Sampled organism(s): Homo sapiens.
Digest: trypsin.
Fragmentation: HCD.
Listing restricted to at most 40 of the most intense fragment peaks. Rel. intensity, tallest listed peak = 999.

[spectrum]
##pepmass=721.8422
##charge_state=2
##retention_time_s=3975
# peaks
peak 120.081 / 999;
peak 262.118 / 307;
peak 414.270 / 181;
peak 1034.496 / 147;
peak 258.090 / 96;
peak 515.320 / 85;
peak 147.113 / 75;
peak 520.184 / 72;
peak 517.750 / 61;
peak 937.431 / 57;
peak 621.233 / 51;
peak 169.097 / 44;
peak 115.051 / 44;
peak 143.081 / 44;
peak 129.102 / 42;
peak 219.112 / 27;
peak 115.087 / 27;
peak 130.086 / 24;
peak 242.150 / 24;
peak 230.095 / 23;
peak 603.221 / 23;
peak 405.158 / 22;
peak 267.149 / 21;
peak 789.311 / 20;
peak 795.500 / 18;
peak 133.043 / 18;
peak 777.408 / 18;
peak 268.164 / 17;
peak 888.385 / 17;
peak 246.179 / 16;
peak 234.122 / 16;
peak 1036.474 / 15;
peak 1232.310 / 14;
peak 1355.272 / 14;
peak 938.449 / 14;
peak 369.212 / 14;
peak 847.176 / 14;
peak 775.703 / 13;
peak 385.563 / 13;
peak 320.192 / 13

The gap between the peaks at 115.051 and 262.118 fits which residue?
Gap 147.067: phenylalanine (F), residue mass 147.068.

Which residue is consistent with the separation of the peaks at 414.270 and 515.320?
Observed 101.050, residue mass 101.048, matched to threonine (T).

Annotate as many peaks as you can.
147.11 y1, 246.18 y2, 414.27 y4, 515.32 y5, 777.41 y7, 937.43 y8, 1034.50 y9, 517.75 y9 2+, 115.05 b1, 262.12 b2, 129.10 y1-H2O, 130.09 y1-NH3, 234.12 a2, 169.10 internal PA, 230.10 internal PC(cam)-CO, 258.09 internal PC(cam), 268.16 internal PAV, 369.21 internal TPAV, 405.16 internal FPC(cam), 520.18 internal PC(cam)FD, 621.23 internal PC(cam)FDT, 120.08 imm. F, 133.04 imm. C(cam)

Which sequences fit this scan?
(carb)-AFFPC(cam)FDTPAVK, secure

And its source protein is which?
Aminopeptidase B (RNPEP, Q9H4A4), residues 177 to 188.

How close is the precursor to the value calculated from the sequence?
The calculated m/z comes out at 721.8423, for an error of -0.1 ppm.